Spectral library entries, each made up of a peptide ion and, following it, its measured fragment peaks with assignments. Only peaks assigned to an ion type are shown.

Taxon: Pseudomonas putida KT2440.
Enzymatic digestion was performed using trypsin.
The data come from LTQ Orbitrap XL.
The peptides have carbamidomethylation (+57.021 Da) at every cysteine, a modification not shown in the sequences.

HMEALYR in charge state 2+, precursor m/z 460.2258
<peaks>
86.10 = 33 "immonium L/I"
110.07 = 100 "immonium H"
175.12 = 14 "y1+"
241.11 = 4 "a2+"
269.10 = 18 "b2+"
522.30 = 7 "y4+"
651.34 = 30 "y5+"
782.38 = 33 "y6+"
</peaks>
Match confidence: 98%

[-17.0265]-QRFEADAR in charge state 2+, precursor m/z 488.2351
<peaks>
112.09 = 2 "immonium R-NH3"
120.08 = 3 "immonium F"
158.09 = 3 "y1-NH3+"
175.12 = 9 "y1+"
229.13 = 4 "y2-NH3+"
246.16 = 100 "y2+"
268.14 = 6 "b2+"
432.22 = 4 "y4+"
561.26 = 2 "y5+"
708.33 = 6 "y6+"
730.31 = 58 "b6+"
</peaks>
Match confidence: 99%